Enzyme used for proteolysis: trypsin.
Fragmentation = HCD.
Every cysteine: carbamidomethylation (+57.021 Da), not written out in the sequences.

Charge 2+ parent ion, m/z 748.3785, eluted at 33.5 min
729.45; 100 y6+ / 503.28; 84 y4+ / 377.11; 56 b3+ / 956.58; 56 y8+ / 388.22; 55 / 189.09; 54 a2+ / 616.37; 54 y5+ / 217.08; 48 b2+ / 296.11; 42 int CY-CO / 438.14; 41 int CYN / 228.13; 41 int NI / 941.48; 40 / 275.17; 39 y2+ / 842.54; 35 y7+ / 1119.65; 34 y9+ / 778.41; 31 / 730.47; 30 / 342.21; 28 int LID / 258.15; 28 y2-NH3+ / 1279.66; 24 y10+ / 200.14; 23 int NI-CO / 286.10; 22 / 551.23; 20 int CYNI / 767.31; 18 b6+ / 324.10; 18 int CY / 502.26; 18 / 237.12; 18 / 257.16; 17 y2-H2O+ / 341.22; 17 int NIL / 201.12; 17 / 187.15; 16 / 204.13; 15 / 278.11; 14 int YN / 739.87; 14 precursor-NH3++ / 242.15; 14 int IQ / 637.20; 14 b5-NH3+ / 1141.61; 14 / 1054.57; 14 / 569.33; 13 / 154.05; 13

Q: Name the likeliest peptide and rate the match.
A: SECYNILIDIQK
Conf.: 99%
Runners-up: none found

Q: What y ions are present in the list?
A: y2, y4, y5, y6, y7, y8, y9 and y10.

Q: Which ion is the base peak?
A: The annotation at m/z 729.45 is y6+, which stands for the last 6 residues (LIDIQK), charge 1+.